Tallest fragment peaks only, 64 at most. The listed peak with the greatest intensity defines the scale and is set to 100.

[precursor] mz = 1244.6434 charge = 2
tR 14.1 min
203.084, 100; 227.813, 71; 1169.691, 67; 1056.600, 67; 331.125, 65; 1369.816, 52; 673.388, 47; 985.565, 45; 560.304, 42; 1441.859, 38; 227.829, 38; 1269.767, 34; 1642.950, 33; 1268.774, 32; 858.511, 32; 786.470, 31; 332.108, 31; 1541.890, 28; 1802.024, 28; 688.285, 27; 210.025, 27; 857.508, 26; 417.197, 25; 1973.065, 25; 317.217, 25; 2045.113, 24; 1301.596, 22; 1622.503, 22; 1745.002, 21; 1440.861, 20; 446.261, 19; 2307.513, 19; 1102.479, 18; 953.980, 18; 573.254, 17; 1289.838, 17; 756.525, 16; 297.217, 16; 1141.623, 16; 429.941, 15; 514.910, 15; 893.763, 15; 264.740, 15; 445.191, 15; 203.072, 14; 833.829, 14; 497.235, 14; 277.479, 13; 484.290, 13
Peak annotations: y3 (317.22); internal-GDGT (331.13); b3 (332.11); a4 (417.20); b4 (445.19); y4 (446.26); y5 (560.30); b6 (573.25); y6 (673.39); b7 (688.29); y7 (786.47); y8 (857.51); y9 (985.57); y10 (1056.60); y11 (1169.69); y12 (1268.77); y12 isotope (1269.77); b14-H2O (1301.60); y13 (1369.82); y14 (1440.86); y15 (1541.89); y16 (1642.95); y20 (1973.07)
Top candidate: TN(deam)DIAGDGTTTATVLAQAILNEGIK
Assignment confidence: high
Chemical formula: C105H178N28O41 | Calculated mass: 2487.2704 Da | Share of listed intensity explained: 55% | Cleavages seen: 19 of 24

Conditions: Digestion: trypsin. Source instrument: Orbitrap Exploris 240.